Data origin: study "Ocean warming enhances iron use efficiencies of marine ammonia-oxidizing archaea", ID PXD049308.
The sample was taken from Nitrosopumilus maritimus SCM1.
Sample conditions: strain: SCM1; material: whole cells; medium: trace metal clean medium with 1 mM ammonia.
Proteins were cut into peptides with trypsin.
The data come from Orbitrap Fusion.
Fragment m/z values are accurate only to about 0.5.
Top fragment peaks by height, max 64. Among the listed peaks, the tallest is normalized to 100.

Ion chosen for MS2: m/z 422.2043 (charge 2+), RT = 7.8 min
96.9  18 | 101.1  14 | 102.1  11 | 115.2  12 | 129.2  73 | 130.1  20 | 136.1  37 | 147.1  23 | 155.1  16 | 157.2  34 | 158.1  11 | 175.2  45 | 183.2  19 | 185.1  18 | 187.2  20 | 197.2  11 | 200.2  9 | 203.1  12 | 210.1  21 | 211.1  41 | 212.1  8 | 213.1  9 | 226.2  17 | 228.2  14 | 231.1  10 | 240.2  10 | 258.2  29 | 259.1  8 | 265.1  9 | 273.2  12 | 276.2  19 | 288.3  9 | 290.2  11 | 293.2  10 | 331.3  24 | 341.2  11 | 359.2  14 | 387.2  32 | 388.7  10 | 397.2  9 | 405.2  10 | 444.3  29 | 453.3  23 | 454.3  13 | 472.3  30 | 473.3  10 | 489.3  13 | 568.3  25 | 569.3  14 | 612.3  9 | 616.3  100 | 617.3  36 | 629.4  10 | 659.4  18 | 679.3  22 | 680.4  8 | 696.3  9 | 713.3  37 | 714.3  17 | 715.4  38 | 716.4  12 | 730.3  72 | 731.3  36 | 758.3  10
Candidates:
1. IM[+15.9949]YSGTR (prob. 0.35)
2. none of these (prob. 0.65)
Annotated peaks: Y immonium = 136.1 | y(1)-H2O = 157.2 | y(1) = 175.2 | y(2)-H2O = 258.2 | y(2) = 276.2 | b(5) = 568.3 | y(6) = 730.3 | y(6) M+1 = 731.3